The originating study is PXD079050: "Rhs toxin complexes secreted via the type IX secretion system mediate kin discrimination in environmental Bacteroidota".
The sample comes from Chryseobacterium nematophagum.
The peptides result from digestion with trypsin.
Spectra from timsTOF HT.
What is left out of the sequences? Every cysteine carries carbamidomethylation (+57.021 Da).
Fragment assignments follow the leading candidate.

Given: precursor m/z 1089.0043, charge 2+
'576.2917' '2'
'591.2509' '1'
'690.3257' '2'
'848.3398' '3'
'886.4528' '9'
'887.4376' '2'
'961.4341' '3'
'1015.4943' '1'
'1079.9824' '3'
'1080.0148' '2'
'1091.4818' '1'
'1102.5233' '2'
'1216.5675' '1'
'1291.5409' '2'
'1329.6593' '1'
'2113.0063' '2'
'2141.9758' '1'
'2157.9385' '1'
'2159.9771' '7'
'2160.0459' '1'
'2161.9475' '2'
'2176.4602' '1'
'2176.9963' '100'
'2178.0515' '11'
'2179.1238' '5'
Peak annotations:
576.2917 y4
690.3257 y5 +N
886.4528 y7 +PV
1015.4943 y8 +E
1102.5233 y9 +S
1216.5675 y10 +N
1329.6593 y11 +I
591.2509 b6
848.3398 b8 +EQ
961.4341 b9 +I
1291.5409 b12 +NSE
1079.9824 parent-18^2
2176.9963 parent
Candidates: {"GM[+15.9949]GLTDEQINSEPVNTNWR": 0.90}
Modified residues: oxidation on M2; Share of listed intensity explained: 78%; Residues the ladder does not order: G1-D6, E7-Q8, P13-V14, T16-R19